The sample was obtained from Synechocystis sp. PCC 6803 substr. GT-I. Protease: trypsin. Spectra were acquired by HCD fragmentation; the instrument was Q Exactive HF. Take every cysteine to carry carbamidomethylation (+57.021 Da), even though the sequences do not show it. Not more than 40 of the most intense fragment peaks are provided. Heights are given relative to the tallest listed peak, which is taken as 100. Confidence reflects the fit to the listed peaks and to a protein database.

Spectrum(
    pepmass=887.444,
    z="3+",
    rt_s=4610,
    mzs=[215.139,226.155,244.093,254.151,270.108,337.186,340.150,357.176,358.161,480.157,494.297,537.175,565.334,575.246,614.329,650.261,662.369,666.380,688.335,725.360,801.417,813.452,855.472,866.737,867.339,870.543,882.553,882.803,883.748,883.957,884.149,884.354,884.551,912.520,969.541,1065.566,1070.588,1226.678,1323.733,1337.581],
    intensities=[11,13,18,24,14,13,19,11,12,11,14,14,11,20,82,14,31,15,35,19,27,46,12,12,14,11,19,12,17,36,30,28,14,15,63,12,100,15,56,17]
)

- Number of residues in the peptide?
  The peptide is 26 residues long.

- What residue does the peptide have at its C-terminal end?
  Lysine, i.e. K.

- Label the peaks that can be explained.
  1070.588 (y10); 969.541 (y9); 1323.733 (y13); 813.452 (y7); 688.335 (b7); 662.369 (y13^2+); 801.417 (b8); 254.151 (int(PGV)); 575.246 (b6); 244.093 (b3); 1337.581 (b13); 666.380 (y6); 912.520 (y8); 1226.678 (y12); 270.108 (int(DPG)); 494.297 (y4); 565.334 (y5); 357.176 (b4); 480.157 (int(CGFD))

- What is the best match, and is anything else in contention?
  * DAGLM(+15.99)ALLGCGFDPGVTGVFTAYALK	99%

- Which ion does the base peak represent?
  That peak, m/z 1070.588, is y10: the last 10 residues (TGVFTAYALK), charge 1+.